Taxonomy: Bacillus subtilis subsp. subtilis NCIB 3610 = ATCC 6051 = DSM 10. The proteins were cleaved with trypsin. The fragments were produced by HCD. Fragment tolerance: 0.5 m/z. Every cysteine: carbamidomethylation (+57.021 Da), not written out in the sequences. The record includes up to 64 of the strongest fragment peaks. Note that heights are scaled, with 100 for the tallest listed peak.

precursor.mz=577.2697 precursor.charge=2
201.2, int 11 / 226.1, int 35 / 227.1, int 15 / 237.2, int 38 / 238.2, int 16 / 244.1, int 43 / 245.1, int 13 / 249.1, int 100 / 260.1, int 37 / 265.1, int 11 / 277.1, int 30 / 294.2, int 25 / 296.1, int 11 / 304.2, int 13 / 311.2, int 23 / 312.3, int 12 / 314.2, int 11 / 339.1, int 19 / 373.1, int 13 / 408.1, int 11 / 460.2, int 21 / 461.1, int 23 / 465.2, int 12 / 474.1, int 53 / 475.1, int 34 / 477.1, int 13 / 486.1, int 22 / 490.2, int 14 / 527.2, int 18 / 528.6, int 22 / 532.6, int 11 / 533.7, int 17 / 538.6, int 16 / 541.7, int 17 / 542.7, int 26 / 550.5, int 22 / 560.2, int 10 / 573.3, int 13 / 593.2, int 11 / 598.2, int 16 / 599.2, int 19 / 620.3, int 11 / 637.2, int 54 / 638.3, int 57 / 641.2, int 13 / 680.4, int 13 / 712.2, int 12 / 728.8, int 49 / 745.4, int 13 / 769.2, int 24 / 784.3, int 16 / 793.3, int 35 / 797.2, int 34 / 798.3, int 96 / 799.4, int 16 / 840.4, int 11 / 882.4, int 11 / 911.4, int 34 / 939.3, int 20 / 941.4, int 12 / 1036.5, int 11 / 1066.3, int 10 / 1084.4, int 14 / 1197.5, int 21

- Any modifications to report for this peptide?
  No, nothing to report.

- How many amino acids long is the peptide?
  9 amino acid residues.

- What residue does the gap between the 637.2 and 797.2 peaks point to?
  A residue mass of 160.0, that of cysteine (C) with carbamidomethylation, matches the observed gap of 160.0.

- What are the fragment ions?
  b2 244.1, y2 304.2, b3-H2O 339.1, y4 474.1, y5-NH3 620.3, y5 637.2, y6 797.2

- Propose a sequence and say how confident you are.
  ENICYGLER
Certainty: very strong

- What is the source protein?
  Multidrug resistance ABC transporter ATP-binding/permease protein BmrA (bmrA, O06967), residues 433 to 441.

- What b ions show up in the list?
  b2.